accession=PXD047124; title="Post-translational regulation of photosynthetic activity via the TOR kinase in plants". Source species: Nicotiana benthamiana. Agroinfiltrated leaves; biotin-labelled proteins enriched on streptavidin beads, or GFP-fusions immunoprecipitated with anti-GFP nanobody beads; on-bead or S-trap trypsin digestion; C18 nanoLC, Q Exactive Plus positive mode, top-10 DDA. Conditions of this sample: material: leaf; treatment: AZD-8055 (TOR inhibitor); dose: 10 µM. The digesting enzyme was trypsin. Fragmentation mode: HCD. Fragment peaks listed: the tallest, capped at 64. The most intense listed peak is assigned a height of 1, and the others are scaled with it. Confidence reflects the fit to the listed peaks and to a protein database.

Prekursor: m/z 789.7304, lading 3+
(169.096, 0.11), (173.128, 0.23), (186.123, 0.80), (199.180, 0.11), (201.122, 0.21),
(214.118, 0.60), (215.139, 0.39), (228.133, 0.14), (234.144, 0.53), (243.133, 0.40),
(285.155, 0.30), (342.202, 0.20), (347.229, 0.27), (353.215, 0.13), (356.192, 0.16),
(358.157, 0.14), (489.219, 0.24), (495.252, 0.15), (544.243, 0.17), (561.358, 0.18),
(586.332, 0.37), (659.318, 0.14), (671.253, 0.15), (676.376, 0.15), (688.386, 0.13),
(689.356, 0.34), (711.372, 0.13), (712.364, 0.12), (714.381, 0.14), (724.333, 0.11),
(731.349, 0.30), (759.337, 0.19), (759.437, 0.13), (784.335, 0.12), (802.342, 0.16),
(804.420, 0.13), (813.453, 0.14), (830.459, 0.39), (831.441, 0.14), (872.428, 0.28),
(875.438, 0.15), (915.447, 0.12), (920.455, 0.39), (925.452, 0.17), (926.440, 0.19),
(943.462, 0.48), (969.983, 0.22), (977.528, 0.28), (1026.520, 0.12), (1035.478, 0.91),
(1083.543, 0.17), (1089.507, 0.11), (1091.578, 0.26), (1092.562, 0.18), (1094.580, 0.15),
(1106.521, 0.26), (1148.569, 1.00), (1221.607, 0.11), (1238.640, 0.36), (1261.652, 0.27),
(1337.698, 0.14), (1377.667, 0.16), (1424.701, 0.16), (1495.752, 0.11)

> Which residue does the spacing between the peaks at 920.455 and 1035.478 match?
Peak-to-peak difference 115.023; matches aspartate (D), residue mass 115.027.

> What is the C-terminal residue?
Lysine [K].

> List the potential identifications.
NVAAGMTGGLAYILDEDDTLISK, near certain

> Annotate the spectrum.
internal IS-CO = 173.128, a2 = 186.123, internal IS = 201.122, b2 = 214.118, internal TL = 215.139, internal GGL = 228.133, y2 = 234.144, b3 = 285.155, internal ILD = 342.202, y3 = 347.229, b4 = 356.192, internal LDE = 358.157, y5 = 561.358, y6 = 676.376, a9 = 731.349, b9 = 759.337, b10 = 872.428, y8 = 920.455, b11-H2O = 925.452, b11-NH3 = 926.440, b11 = 943.462, y9 = 1035.478, b12-NH3 = 1089.507, b12 = 1106.521, y10 = 1148.569, y11 = 1261.652, y12 = 1424.701, y13 = 1495.752

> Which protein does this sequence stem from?
glutamate synthase (ferredoxin) (LOC104241431, A0A1U7Y601, Nicotiana sylvestris), residues 1517 to 1539; the same sequence is also encoded elsewhere (other genes: 2).

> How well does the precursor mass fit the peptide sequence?
The calculated m/z equals 789.7298; accordingly, the error equals +0.8 ppm.